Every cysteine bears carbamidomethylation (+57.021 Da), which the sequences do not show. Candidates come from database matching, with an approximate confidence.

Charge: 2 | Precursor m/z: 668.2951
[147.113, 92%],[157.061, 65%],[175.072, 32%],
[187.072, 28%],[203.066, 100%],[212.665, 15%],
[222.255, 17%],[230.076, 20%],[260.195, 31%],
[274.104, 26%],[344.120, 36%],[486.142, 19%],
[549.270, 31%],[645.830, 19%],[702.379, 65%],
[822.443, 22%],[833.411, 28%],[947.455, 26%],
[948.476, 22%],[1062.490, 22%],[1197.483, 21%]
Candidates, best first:
1. SDADNMNNDVIK: 99%
Calculated monoisotopic mass: 1334.5772 Da
Explained intensity: 71%
Cleavages seen: 7 of 11
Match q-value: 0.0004
Measured neutral mass: 1334.576 Da
Stretches of unproven order: S1-D2, N7-V10
Assignments:
203.066  b2
147.113  y1
702.379  y6
344.120  NND internal
175.072  a2
260.195  y2
187.072  DA internal
833.411  y7
947.455  y8
274.104  b3
1062.490  y9
230.076  DN internal
486.142  b5-NH3

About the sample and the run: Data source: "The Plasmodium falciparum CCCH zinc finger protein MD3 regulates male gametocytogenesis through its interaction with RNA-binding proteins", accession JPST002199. Sample conditions: organism: Plasmodium falciparum. Protease for the digest: trypsin. Fragmentation method: HCD.